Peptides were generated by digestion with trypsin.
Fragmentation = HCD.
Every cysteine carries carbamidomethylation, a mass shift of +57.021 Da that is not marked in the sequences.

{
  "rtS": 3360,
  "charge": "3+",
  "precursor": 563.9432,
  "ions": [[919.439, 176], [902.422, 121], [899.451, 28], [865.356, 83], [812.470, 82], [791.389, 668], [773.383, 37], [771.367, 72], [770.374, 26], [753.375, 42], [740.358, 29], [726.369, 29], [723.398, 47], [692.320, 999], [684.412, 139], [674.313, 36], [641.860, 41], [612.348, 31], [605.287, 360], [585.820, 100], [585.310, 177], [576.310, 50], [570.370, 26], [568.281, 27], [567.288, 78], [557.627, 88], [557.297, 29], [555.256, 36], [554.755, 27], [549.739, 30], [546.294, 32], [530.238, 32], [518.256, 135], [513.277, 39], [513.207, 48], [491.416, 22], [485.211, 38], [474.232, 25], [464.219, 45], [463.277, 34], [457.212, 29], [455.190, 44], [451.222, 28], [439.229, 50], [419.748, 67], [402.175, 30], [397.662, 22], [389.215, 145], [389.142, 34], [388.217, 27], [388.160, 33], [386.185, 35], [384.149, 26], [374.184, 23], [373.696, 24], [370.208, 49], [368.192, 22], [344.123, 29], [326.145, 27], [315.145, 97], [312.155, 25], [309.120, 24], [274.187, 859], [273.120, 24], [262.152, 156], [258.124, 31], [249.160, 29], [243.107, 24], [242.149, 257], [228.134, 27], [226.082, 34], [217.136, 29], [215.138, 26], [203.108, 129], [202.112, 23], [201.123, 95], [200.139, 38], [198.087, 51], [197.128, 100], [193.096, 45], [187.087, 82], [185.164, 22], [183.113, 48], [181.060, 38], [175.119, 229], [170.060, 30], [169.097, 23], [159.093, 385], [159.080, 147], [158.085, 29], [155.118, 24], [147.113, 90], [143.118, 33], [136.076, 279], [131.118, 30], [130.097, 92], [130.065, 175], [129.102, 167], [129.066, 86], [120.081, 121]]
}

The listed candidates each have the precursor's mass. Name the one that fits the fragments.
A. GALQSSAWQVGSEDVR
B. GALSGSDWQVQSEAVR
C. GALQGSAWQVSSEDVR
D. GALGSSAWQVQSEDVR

C - GALQGSAWQVSSEDVR. Matches (b and y ions) = 8 for A, 4 for B, 11 for C and 7 for D.

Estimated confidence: 99%
What each peak is: 692.320 (y6) | 274.187 (y2) | 791.389 (y7) | 159.093 (immonium W) | 605.287 (y5) | 242.149 (b3) | 175.119 (y1) | 919.439 (y8) | 389.215 (y3) | 518.256 (y4) | 902.422 (y8-17) | 315.145 (internal WQ) | 129.066 (b2) | 567.288 (b7-18) | 370.208 (b4) | 200.139 (internal QV-28) | 773.383 (y7-18) | 674.313 (y6-18) | 386.185 (internal AWQ) | 258.124 (internal AW) | 402.175 (internal GSAW) | 451.222 (y8-18(2+)) | 228.134 (internal QV) | 273.120 (internal QGS)